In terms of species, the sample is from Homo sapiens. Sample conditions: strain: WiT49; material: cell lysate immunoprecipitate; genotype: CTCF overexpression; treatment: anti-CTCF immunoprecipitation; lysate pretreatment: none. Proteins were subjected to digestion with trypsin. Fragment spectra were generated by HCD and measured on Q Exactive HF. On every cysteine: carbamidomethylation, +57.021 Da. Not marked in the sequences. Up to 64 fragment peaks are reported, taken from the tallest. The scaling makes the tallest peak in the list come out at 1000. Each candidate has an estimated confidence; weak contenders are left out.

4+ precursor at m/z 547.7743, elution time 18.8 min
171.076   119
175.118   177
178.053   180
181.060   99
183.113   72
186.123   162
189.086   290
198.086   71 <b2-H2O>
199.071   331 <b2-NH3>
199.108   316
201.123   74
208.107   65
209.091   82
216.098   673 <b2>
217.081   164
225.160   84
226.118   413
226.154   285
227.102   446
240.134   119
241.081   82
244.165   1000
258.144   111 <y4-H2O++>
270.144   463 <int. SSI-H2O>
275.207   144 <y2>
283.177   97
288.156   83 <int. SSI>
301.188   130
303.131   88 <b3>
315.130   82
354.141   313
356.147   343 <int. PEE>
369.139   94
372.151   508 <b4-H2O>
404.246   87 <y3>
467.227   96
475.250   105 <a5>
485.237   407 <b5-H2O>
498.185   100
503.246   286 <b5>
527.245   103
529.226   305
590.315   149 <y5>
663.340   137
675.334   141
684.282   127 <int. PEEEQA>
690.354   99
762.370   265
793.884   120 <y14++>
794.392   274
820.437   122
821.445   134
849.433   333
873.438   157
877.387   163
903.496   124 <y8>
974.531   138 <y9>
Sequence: SQSSIVPEEEQAANKGEEKK
Probability correct: 90%
Elemental formula: C90H150N26O37
Mass error: +1.2 ppm
Share of listed intensity explained: 37%
Bonds covered: 9 of 19
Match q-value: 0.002
Measured neutral mass: 2187.068 Da
Order not fixed by the main ion series: S1-Q2, S4-I5, P7-Q11, A13-K15, G16-E17